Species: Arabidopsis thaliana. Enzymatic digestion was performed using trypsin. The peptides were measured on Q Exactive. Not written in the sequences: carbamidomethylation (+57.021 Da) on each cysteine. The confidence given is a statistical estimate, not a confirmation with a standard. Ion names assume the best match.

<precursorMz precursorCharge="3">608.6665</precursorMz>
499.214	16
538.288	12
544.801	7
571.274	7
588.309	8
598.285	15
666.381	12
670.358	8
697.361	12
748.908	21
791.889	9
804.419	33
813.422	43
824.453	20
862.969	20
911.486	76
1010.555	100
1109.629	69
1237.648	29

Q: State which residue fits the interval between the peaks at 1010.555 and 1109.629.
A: The residue matching the gap of 99.074 is valine (V), residue mass 99.068.

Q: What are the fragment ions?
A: y4 at 538.288; y5 at 666.381; b7-H2O at 697.361; y14²⁺ at 748.908; y15-H2O²⁺ at 804.419; y15²⁺ at 813.422; y7 at 824.453; y16²⁺ at 862.969; y8 at 911.486; y9 at 1010.555; y10 at 1109.629

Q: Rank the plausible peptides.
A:
#1 VVEGTTQVVSGTKYDLK, probability 99%

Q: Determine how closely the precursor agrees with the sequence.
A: That is an error of +5.5 ppm, since the calculated m/z is 608.6632.

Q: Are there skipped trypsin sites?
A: No cut occurred after K13, so the count is 1.